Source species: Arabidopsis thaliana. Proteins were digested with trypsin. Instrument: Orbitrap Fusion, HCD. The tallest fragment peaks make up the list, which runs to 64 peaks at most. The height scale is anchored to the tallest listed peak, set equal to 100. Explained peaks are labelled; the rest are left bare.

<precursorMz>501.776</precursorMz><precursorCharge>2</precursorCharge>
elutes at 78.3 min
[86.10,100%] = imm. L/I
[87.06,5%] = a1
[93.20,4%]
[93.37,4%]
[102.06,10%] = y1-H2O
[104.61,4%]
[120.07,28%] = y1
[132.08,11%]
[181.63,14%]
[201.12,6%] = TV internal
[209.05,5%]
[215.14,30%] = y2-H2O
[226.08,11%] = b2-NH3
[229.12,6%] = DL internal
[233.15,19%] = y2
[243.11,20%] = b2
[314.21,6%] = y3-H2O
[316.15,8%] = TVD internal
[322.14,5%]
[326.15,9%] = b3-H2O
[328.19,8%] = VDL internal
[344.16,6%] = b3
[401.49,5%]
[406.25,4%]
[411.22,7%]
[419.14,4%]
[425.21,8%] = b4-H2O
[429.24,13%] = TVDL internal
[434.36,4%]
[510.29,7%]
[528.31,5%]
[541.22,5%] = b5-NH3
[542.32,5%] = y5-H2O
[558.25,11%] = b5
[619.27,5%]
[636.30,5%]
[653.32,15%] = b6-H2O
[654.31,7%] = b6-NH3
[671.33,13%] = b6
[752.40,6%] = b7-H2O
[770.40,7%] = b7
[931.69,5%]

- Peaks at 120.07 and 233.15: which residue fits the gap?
  Observed 113.08, residue mass 113.08, matched to leucine or isoleucine (L/I).

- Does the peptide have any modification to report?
  No modification to report.

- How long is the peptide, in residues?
  Number of residues: 9.

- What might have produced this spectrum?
    NQTVDLVLT	confident

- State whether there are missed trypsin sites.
  No site was missed.

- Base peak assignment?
  m/z 86.10, ion imm. L/I, the immonium ion of leucine or isoleucine.